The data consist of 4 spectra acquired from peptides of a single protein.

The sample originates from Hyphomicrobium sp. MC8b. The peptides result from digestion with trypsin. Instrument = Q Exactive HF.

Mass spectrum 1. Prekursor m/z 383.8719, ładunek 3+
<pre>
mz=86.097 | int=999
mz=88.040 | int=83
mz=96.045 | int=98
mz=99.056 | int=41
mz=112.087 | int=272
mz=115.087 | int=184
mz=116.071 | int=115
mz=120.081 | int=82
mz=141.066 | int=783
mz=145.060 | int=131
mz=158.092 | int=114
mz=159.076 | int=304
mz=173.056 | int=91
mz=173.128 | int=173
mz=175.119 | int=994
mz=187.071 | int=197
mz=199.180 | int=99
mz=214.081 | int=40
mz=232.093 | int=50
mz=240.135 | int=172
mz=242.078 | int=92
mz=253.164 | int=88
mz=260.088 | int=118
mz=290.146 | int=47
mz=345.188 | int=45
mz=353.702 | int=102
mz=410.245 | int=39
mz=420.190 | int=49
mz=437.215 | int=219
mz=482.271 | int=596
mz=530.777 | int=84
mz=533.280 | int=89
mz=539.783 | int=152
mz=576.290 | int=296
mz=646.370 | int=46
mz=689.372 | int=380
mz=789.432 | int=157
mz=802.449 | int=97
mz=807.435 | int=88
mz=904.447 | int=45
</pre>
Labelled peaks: 175.119 is y1 | 290.146 is y2 | 437.215 is y3 | 353.702 is y5^2+ | 410.245 is y6^2+ | 482.271 is y8^2+ | 539.783 is y9^2+ | 187.071 is b2 | 158.092 is y1-NH3 | 420.190 is y3-NH3 | 576.290 is y4-NH3 | 689.372 is y5-NH3 | 345.188 is y5-NH3^2+ | 802.449 is y6-NH3 | 530.777 is y9-H2O^2+ | 159.076 is a2 | 145.060 is GS internal | 173.056 is DG internal | 242.078 is DGS-H2O internal | 260.088 is DGS internal | 86.097 is immonium L/I | 88.040 is immonium D | 112.087 is immonium R-NH3 | 120.081 is immonium F
Plausible peptides: {"ADGSLIRFDR": 0.99}

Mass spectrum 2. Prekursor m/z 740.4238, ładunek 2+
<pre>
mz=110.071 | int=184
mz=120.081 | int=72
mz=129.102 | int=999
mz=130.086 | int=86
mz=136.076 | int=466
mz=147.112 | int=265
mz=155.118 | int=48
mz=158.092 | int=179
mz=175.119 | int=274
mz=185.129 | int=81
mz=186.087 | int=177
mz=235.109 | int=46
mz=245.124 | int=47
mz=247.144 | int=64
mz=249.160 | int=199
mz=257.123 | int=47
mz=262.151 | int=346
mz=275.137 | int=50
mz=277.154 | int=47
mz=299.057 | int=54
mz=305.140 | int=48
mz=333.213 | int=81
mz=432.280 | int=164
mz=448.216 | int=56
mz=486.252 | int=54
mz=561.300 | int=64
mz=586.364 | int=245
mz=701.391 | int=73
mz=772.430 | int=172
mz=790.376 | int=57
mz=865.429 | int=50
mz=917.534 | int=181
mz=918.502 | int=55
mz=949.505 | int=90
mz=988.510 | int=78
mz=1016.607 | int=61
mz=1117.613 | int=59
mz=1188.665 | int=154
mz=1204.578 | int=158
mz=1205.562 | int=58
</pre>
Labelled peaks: 147.112 is y1 | 333.213 is y3 | 432.280 is y4 | 917.534 is y9 | 1016.607 is y10 | 1188.665 is y12 | 949.505 is b9 | 129.102 is y1-H2O | 130.086 is y1-NH3 | 275.137 is b2-NH3 | 136.076 is immonium Y
Plausible peptides: {"KYATVGDTIVVSVK": 0.99}

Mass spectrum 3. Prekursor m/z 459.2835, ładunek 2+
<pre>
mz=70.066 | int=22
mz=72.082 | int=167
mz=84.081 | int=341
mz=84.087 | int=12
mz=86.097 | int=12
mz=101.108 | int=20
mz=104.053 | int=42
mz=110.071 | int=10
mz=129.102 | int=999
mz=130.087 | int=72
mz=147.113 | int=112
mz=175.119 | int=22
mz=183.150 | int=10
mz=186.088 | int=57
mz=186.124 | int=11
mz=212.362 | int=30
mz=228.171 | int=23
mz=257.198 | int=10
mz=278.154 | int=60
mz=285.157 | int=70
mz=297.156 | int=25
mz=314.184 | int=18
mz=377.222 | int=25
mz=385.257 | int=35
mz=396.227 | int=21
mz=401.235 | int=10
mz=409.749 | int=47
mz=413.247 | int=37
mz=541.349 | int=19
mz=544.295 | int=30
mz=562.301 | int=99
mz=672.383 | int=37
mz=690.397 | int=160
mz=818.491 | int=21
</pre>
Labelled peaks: 147.113 is y1 | 278.154 is y2 | 377.222 is y3 | 562.301 is y5 | 690.397 is y6 | 818.491 is y7 | 409.749 is y7^2+ | 228.171 is b2 | 541.349 is b5 | 129.102 is y1-H2O | 130.087 is y1-NH3 | 401.235 is y7-NH3^2+ | 285.157 is GQV internal | 314.184 is KGQ internal | 72.082 is immonium V | 84.081 is immonium K-NH3 | 101.108 is immonium K | 104.053 is immonium M
Plausible peptides: {"VKKGQVMK": 0.99}

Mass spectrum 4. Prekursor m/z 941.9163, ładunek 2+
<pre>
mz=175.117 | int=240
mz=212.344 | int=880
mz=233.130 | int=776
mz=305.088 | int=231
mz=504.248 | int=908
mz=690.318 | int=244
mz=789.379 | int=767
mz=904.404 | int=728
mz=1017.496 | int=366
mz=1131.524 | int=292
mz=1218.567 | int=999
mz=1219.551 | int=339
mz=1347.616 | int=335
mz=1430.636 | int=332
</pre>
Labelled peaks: 175.117 is y1 | 504.248 is y5 | 690.318 is y7 | 789.379 is y8 | 904.404 is y9 | 1017.496 is y10 | 1131.524 is y11 | 1218.567 is y12 | 1347.616 is y13 | 1430.636 is y14-CH4SO | 233.130 is a2
Plausible peptides: {"M[+15.9949]IQM[+15.9949]ESNLDVADNSGAR": 0.99}

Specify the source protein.
Large ribosomal subunit protein uL14 (rplN, A0A1I7NCR9, Hyphomicrobium facile).

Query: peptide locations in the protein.
MIQMESNLDVADNSGAR (1-17), KYATVGDTIVVSVK (31-44), VKKGQVMK (52-59), ADGSLIRFDR (72-81).

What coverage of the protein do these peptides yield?
In residues: 49 of 122, or 40%.